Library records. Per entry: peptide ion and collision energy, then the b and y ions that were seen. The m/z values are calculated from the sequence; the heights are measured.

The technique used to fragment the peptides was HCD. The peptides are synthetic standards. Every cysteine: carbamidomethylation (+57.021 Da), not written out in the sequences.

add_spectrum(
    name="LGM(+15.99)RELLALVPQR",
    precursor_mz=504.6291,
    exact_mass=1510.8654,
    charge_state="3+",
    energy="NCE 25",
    peak_list=[
    (171.113, 2, "b2"),
    (175.119, 3, "y1"),
    (200.619, 13, "y3^2+"),
    (250.153, 4, "y4^2+"),
    (302.150, 1, "b5^2+"),
    (303.178, 1, "y2"),
    (306.695, 1, "y5^2+"),
    (342.214, 1, "y6^2+"),
    (358.692, 7, "b6^2+"),
    (398.756, 1, "y7^2+"),
    (400.230, 100, "y3"),
    (415.234, 9, "b7^2+"),
    (450.752, 28, "b8^2+"),
    (499.299, 31, "y4"),
    (507.294, 18, "b9^2+"),
    (556.828, 3, "b10^2+"),
    (603.292, 3, "b5"),
    (612.383, 27, "y5"),
    (671.387, 5, "y11^2+"),
    (683.420, 26, "y6"),
    (699.898, 5, "y12^2+"),
    (716.376, 15, "b6"),
    (796.504, 4, "y7"),
    (829.460, 10, "b7"),
    (900.497, 28, "b8"),
    (1013.581, 20, "b9"),
    (1112.650, 3, "b10")
]
)

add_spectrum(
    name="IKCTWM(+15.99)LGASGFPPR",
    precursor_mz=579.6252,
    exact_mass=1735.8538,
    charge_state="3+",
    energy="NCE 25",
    peak_list=[
    (175.119, 12, "y1"),
    (185.116, 8, "y3^2+"),
    (242.186, 18, "b2"),
    (258.650, 8, "y4^2+"),
    (272.172, 8, "y2"),
    (330.677, 7, "y6^2+"),
    (366.195, 6, "y7^2+"),
    (369.224, 92, "y3"),
    (402.217, 4, "b3"),
    (418.693, 17, "b6^2+"),
    (451.248, 5, "y9^2+"),
    (475.235, 13, "b7^2+"),
    (503.265, 5, "b4"),
    (503.746, 19, "b8^2+"),
    (516.293, 35, "y4"),
    (524.766, 6, "y10^2+"),
    (539.265, 11, "b9^2+"),
    (573.314, 100, "y5"),
    (582.781, 26, "b10^2+"),
    (617.805, 4, "y11^2+"),
    (660.346, 98, "y6"),
    (684.826, 5, "b12^2+"),
    (689.344, 24, "b5"),
    (731.383, 34, "y7"),
    (788.405, 51, "y8"),
    (836.379, 17, "b6"),
    (901.489, 12, "y9"),
    (949.463, 9, "b7"),
    (1006.485, 8, "b8"),
    (1077.522, 8, "b9")
]
)

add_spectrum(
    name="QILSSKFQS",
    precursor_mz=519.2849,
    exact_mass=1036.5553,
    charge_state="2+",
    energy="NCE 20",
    peak_list=[
    (106.050, 6, "y1"),
    (234.108, 10, "y2"),
    (242.150, 53, "b2"),
    (342.172, 4, "y6^2+"),
    (355.234, 13, "b3"),
    (381.177, 8, "y3"),
    (398.714, 35, "y7^2+"),
    (402.734, 6, "b7^2+"),
    (442.266, 3, "b4"),
    (466.764, 17, "b8^2+"),
    (509.272, 12, "y4"),
    (596.304, 41, "y5"),
    (657.393, 2, "b6"),
    (683.336, 86, "y6"),
    (796.420, 100, "y7"),
    (804.461, 9, "b7"),
    (909.504, 2, "y8"),
    (932.520, 2, "b8")
]
)

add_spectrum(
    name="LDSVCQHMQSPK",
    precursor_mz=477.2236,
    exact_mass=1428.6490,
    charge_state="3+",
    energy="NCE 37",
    peak_list=[
    (147.113, 79, "y1"),
    (229.118, 26, "b2"),
    (244.166, 100, "y2"),
    (331.198, 47, "y3"),
    (364.181, 8, "y6^2+"),
    (459.256, 13, "y4"),
    (508.226, 50, "y8^2+"),
    (557.760, 9, "y9^2+"),
    (590.297, 42, "y5"),
    (658.790, 7, "y11^2+"),
    (727.356, 51, "y6"),
    (855.414, 13, "y7"),
    (1015.445, 39, "y8")
]
)

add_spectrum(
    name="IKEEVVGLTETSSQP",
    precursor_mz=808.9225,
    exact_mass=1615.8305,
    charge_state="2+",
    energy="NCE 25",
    peak_list=[
    (116.071, 100, "y1"),
    (242.186, 11, "b2"),
    (244.129, 17, "y2"),
    (331.161, 9, "y3"),
    (371.229, 6, "b3"),
    (418.193, 6, "y4"),
    (500.271, 14, "b4"),
    (519.241, 8, "y5"),
    (549.806, 3, "b10^2+"),
    (599.340, 44, "b5"),
    (600.330, 13, "b11^2+"),
    (643.846, 9, "b12^2+"),
    (648.284, 6, "y6"),
    (687.362, 17, "b13^2+"),
    (698.408, 76, "b6"),
    (749.331, 14, "y7"),
    (751.391, 85, "b14^2+"),
    (755.430, 15, "b7"),
    (862.415, 1, "y8"),
    (868.514, 69, "b8"),
    (919.437, 9, "y9"),
    (969.562, 16, "b9"),
    (1018.505, 7, "y10"),
    (1098.604, 17, "b10"),
    (1199.652, 17, "b11"),
    (1286.684, 14, "b12"),
    (1373.716, 15, "b13"),
    (1501.774, 30, "b14")
]
)

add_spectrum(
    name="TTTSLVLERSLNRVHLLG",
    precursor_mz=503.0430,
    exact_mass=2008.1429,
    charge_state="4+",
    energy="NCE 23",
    peak_list=[
    (189.123, 7, "y2"),
    (203.103, 26, "b2"),
    (302.207, 2, "y3"),
    (502.635, 22, "y13^3+"),
    (540.330, 11, "y14^3+"),
    (569.341, 19, "y15^3+"),
    (603.023, 100, "y16^3+"),
    (607.683, 4, "b16^3+"),
    (636.706, 12, "y17^3+"),
    (703.915, 11, "y12^2+"),
    (753.449, 22, "y13^2+"),
    (809.991, 16, "y14^2+"),
    (853.507, 6, "y15^2+")
]
)

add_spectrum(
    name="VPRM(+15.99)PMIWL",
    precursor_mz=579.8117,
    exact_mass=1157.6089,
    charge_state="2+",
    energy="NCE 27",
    peak_list=[
    (132.102, 60, "y1"),
    (318.181, 29, "y2"),
    (364.683, 28, "b6^2+"),
    (500.265, 39, "b4"),
    (514.264, 53, "b8^2+"),
    (562.306, 21, "y4"),
    (728.358, 22, "b6"),
    (841.442, 100, "b7"),
    (1059.548, 19, "y8")
]
)

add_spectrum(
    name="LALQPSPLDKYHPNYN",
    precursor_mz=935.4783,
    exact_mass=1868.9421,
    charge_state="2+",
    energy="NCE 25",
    peak_list=[
    (185.128, 23, "b2"),
    (298.213, 25, "b3"),
    (426.271, 25, "b4"),
    (507.220, 46, "y4"),
    (610.356, 3, "b6"),
    (630.804, 8, "y10^2+"),
    (644.279, 8, "y5"),
    (682.372, 3, "b12^2+"),
    (722.846, 33, "y12^2+"),
    (786.876, 7, "y13^2+"),
    (787.920, 8, "b14^2+"),
    (807.342, 5, "y6"),
    (843.418, 11, "y14^2+"),
    (869.452, 15, "b15^2+"),
    (878.936, 7, "y15^2+"),
    (1050.464, 5, "y8"),
    (1226.678, 6, "b11"),
    (1260.601, 17, "y10"),
    (1347.633, 5, "y11"),
    (1363.737, 38, "b12"),
    (1444.686, 100, "y12")
]
)

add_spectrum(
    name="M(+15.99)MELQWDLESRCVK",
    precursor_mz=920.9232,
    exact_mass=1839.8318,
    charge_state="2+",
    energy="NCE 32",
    peak_list=[
    (147.113, 10, "y1"),
    (279.083, 44, "b2"),
    (408.126, 92, "b3"),
    (521.210, 34, "b4"),
    (649.345, 28, "y5"),
    (660.822, 16, "y10^2+"),
    (717.364, 21, "y11^2+"),
    (778.388, 33, "y6"),
    (891.472, 76, "y7"),
    (1006.499, 61, "y8"),
    (1192.578, 100, "y9"),
    (1320.636, 81, "y10"),
    (1433.721, 21, "y11"),
    (1562.763, 25, "y12")
]
)